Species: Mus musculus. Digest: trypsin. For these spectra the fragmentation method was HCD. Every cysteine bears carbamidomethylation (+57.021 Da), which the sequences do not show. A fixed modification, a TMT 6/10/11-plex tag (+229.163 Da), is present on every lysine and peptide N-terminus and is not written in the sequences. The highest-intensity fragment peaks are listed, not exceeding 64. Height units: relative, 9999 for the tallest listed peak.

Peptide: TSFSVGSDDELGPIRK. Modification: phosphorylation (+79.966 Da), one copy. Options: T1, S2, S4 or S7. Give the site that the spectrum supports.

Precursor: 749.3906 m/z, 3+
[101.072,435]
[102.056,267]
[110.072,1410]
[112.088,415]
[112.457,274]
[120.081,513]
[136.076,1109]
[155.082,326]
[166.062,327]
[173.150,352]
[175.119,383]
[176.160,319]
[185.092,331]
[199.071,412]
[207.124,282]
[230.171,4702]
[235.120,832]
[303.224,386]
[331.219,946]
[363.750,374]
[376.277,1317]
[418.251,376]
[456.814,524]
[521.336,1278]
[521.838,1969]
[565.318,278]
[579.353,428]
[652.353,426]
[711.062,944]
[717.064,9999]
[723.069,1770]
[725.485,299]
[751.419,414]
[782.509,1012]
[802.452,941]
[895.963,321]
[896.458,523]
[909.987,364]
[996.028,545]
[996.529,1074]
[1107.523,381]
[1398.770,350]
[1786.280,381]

What is seen for b4 at 652.353 and b5 at 751.419 fits S7 and does not fit S4. Evidence: b2 at 418.251, b4 at 652.353 and b5 at 751.419. Fits S7. Does not fit S2. The fragment evidence, b1 at 331.219, b4 at 652.353 and b5 at 751.419, agrees with S7 but not with T1. The modification sits at S7, so the peptide is TSFSVGS[Phospho]DDELGPIRK.

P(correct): 99%
Fragment ions: {"376.277": "y1", "456.814": "y6^2", "521.336": "y7^2", "331.219": "b1", "418.251": "b2", "565.318": "b3", "652.353": "b4", "751.419": "b5", "725.485": "y4-NH3", "782.509": "y5-NH3", "1107.523": "b9-H3PO4", "303.224": "a1", "102.056": "immonium E", "112.088": "immonium R-NH3", "120.081": "immonium F", "230.171": "whole tag"}